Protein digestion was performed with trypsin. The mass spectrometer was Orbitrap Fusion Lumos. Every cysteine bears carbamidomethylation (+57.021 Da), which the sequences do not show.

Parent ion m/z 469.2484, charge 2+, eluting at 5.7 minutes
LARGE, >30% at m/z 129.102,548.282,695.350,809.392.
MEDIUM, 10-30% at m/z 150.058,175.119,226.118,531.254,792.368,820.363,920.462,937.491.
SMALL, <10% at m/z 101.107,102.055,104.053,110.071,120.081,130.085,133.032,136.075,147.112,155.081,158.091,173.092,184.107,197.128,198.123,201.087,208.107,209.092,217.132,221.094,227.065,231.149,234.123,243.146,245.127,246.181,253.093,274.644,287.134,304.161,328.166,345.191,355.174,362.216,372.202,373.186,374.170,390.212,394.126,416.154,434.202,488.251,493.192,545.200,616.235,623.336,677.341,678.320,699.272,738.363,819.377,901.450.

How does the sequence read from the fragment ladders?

The precursor sits at m/z 469.2484 with charge 2+, so the neutral mass is 936.482 Da.

From the C-terminus, the y series, with water plus one proton (19.018) as its origin:
y1 175.119: +156.101 = R
y2 304.161: +129.042 = E
y4 548.282: +244.121 = a mass that would fit F + P, or L/I + M
y5 695.350: +147.068 = F
y6 809.392: +114.042 = N
Step from the last y ion to MH+: 128.10 = K

b series (read from the N-terminus; start 1.007, a proton):
b2 243.146: +242.139 = a mass that would fit E + L/I, or K + N
b3 390.212: +147.066 = F

These steps get as far as KNF[244.121 Da]ER, leaving the gaps open.

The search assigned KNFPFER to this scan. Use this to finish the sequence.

244.121: PF, 244.121 by calculation
Peptide mass: 936.482 Da (calculated).

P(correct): 0.99
Assignments: y6 809.392, y4 548.282, y5 695.350, y1 175.119, precursor 937.491, b2-NH3 226.118, y4-NH3 531.254, y6-NH3 792.368, b2 243.146, b3-H2O 372.202, immonium F 120.081, b3 390.212, internal PFE 374.170, y4 2+ 274.644, b3-NH3 373.186, immonium E 102.055, internal FP 245.127, a1 101.107, y5-NH3 678.320, internal FP-CO 217.132, y2-NH3 287.134, y3-NH3 434.202, y2 304.161, y1-NH3 158.091, a3 362.216, y5-H2O 677.341